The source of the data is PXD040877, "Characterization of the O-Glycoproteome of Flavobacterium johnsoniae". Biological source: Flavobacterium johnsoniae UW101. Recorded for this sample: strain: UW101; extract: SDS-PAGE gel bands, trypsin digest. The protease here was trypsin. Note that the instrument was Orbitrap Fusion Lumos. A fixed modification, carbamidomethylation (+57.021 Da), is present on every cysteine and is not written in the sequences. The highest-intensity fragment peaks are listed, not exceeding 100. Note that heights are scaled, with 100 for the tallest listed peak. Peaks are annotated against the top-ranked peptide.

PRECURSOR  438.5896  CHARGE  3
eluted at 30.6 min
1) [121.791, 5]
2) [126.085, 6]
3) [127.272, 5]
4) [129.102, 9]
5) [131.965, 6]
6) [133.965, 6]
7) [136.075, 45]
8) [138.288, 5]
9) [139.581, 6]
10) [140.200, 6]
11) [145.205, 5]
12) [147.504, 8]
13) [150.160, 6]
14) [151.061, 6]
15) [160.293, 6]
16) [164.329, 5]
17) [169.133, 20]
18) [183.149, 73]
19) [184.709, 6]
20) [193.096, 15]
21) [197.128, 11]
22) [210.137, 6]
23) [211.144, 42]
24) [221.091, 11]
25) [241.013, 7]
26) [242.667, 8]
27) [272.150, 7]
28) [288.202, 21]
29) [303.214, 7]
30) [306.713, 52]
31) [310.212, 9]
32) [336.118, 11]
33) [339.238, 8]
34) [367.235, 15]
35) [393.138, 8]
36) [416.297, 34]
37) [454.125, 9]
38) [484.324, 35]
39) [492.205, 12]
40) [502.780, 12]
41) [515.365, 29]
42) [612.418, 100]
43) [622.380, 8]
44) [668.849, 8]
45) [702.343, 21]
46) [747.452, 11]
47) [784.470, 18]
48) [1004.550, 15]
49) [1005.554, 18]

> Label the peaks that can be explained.
mz,ion
303.214,y2
416.297,y3
515.365,y4
612.418,y5
306.713,y5 2+
784.470,y7
1004.550,y9
502.780,y9 2+
211.144,b2
310.212,b3
367.235,b4
702.343,b7
129.102,y1-H2O
183.149,a2
339.238,a4
169.133,internal-PV-CO
193.096,internal-GY-CO
197.128,internal-PV
221.091,internal-GY
336.118,internal-YGD
393.138,internal-GYGD
136.075,immonium Y
1005.554,y9 isotope

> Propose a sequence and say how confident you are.
PIVGYGDPVLRK, 0.99

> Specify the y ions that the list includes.
y2, y3, y4, y5, y7 and y9.

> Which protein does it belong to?
Peptide deformylase (def, A5FGV5), residues 4 to 15.

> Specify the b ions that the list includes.
b2, b3, b4 and b7.